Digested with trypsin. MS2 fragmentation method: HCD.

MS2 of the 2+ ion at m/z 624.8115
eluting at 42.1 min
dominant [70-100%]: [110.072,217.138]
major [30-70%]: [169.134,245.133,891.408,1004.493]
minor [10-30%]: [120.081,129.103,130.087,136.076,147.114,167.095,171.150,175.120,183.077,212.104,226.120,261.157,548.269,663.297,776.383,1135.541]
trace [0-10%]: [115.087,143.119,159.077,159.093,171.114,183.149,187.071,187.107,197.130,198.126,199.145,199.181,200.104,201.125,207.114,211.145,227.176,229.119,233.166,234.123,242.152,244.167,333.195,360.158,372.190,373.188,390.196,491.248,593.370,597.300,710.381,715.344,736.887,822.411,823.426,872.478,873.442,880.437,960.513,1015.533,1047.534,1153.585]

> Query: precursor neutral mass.
1247.608 Da = 2 × (m/z − 1.00728).

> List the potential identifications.
IMLDIDGTENK (confidence 99%)

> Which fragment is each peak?
129.103  y1-H2O
130.087  y1-NH3
147.114  y1
217.138  a2
245.133  b2
261.157  y2
360.158  int MLD
372.190  y3-H2O
390.196  y3
491.248  y4
548.269  y5
663.297  y6
776.383  y7
891.408  y8
1004.493  y9
1135.541  y10

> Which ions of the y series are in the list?
y1, y2, y3, y4, y5, y6, y7, y8, y9 and y10.

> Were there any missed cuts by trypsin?
The peptide contains none.

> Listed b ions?
b2.